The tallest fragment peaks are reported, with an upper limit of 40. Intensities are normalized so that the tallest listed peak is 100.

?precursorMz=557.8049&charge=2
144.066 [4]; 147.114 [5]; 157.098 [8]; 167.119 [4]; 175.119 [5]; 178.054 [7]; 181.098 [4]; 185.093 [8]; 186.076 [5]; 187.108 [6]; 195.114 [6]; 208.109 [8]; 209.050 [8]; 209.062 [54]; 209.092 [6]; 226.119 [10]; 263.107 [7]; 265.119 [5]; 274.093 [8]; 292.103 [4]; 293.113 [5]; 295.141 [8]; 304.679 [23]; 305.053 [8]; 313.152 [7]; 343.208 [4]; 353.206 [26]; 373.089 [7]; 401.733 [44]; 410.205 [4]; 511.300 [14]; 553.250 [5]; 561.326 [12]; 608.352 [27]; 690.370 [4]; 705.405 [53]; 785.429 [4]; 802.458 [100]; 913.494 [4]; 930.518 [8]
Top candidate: SPQPPPPAPAR
How sure: very high
Modified residues: none; Precursor mass error: +1.9 ppm; Intensity explained: 68%; Bond coverage: 7 of 10; Taxon: Mus musculus; Neutral mass: 1113.595 Da; Order taken from the database: S1-P2, P7-A8, P9-A10
Fragment ions: 157.10: a2; 167.12: int(PP-CO); 175.12: y1; 185.09: b2; 195.11: int(PP); 226.12: int(PQ); 295.14: b3-H2O; 304.68: y6(2+); 313.15: b3; 343.21: y3; 353.21: y7(2+); 401.73: y8(2+); 410.21: b4; 511.30: y5; 608.35: y6; 705.41: y7; 785.43: y8-NH3; 802.46: y8; 913.49: y9-NH3; 930.52: y9

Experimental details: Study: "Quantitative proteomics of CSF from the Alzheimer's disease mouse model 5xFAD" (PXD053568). The biological material was derived from Mus musculus. Sample conditions: material: cerebrospinal fluid. Protease used: trypsin. Fragment spectra were generated by HCD and measured on Q Exactive HF.